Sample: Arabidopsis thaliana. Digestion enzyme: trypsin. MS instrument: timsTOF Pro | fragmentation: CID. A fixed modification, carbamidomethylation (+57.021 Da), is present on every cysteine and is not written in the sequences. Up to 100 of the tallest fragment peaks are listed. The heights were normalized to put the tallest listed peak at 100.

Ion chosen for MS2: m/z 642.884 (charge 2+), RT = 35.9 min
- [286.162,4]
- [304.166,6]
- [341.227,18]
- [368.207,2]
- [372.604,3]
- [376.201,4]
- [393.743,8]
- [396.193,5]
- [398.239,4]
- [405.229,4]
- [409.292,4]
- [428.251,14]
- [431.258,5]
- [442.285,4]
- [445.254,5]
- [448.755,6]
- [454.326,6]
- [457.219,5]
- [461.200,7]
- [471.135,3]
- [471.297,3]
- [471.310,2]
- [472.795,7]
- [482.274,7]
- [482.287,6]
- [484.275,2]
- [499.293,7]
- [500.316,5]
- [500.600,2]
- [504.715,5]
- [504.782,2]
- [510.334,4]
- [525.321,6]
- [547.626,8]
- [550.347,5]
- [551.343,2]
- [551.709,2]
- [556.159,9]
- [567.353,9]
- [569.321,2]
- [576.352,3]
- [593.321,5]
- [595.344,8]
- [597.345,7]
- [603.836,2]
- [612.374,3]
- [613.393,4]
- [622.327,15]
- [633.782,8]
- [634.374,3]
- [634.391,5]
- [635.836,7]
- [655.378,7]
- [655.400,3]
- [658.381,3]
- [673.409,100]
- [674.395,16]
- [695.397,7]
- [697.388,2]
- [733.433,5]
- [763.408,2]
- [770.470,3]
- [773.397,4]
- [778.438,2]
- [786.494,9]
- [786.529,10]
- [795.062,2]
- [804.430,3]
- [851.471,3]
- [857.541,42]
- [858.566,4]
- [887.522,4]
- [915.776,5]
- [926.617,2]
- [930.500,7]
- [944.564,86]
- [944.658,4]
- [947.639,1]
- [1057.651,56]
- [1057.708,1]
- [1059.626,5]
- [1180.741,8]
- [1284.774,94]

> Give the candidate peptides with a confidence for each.
NLISALPSSVKR
Assignment confidence: confident, 99%

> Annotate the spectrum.
y5 at 576.352, y6 at 673.409, y7 at 786.494, y8 at 857.541, y9 at 944.564, y10 at 1057.651, b3 at 341.227, b4 at 428.251, b5 at 499.293, b6 at 612.374, y4-H2O at 471.310, y6-H2O at 655.400, b5-NH3 at 482.274, b6-NH3 at 595.344, a5 at 471.297, parent-NH3²⁺ at 634.374, parent at 1284.774

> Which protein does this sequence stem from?
(thale cress) hypothetical protein (AT9943_LOCUS17223, A0A7G2F2E7), residues 200 to 211 (other genes whose proteins hold it: 4).

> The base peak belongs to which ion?
m/z 673.409 = y6; the last 6 residues (PSSVKR), charge 1+.

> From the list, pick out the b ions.
b3, b4, b5 and b6.

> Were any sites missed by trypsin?
1, C-terminal to K11.